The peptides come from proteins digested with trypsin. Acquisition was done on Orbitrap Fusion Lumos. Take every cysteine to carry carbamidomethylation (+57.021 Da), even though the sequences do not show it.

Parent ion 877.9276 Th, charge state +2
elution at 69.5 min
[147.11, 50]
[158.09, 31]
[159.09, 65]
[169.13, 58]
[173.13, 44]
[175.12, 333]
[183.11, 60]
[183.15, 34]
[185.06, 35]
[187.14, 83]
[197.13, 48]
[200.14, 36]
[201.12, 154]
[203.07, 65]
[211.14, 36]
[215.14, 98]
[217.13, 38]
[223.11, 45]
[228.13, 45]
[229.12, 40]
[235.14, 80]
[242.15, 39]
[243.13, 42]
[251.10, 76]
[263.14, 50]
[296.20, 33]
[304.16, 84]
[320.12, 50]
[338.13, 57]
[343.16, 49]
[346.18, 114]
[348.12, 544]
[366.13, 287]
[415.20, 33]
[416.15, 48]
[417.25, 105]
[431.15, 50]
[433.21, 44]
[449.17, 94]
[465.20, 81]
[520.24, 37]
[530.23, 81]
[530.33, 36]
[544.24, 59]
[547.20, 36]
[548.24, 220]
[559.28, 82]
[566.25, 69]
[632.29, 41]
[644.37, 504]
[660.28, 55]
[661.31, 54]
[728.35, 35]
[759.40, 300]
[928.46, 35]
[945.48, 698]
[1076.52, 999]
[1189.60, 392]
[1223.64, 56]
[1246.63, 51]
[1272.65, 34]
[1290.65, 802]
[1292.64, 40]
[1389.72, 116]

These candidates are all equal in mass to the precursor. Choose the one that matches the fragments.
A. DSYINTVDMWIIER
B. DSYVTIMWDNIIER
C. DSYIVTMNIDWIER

Answer: B

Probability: 99%
Ions assigned:
158.09 → y1-NH3
159.09 → imm. W
173.13 → int VT-CO
175.12 → y1
183.11 → int VT-H2O
185.06 → b2-H2O
187.14 → int TI-CO
197.13 → int TI-H2O
200.14 → int NI-CO
201.12 → int VT
203.07 → b2
215.14 → int TI
223.11 → int SY-CO
228.13 → int NI
235.14 → int YV-CO
243.13 → int IE
251.10 → int SY
263.14 → int YV
304.16 → y2
338.13 → a3
343.16 → int DNI
348.12 → b3-H2O
366.13 → b3
416.15 → int WDN
417.25 → y3
465.20 → b4
530.33 → y4
547.20 → int MWDN
548.24 → b5-H2O
566.25 → b5
644.37 → y5
759.40 → y6
928.46 → y7-NH3
945.48 → y7
1076.52 → y8
1189.60 → y9
1272.65 → y10-H2O
1290.65 → y10
1389.72 → y11